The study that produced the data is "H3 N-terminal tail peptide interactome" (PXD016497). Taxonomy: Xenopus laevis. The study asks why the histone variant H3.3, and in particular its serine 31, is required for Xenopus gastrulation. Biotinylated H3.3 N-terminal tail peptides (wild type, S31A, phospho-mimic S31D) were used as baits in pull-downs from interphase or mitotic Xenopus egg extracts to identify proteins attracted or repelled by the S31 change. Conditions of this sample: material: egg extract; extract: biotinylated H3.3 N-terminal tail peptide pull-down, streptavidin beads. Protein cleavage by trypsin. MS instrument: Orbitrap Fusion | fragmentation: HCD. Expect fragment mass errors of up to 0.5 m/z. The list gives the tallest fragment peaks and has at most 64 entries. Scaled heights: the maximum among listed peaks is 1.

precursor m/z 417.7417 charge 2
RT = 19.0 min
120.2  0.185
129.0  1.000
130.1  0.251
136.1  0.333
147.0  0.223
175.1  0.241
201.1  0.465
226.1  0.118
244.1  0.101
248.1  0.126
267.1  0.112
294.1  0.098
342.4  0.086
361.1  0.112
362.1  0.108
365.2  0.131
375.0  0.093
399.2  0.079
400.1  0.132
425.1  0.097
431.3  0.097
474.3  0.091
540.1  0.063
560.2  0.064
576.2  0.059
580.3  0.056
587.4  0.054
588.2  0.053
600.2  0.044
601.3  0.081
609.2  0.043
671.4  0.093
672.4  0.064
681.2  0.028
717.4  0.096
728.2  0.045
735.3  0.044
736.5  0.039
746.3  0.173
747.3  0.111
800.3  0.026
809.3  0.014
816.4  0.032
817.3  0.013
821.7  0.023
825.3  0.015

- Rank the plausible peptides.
  VM(+15.99)NLITK, 99%

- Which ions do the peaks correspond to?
  129.0 [y1-H2O] | 147.0 [y1] | 248.1 [y2] | 361.1 [b3] | 474.3 [y4] | 587.4 [b5] | 717.4 [y6-H2O] | 735.3 [y6]

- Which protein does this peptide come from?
  MGC78939 protein (st13.S, Q6DEC8), residues 364 to 370; it is shared, with other genes numbering 2.

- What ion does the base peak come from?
  That's y1-H2O at m/z 129.0, in other words the last residue (K), charge 1+ after loss of water.

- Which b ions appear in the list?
  b3 and b5.

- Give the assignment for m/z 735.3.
  The peak at m/z 735.3 is the ion y6, which here means the last 6 residues (MNLITK), charge 1+.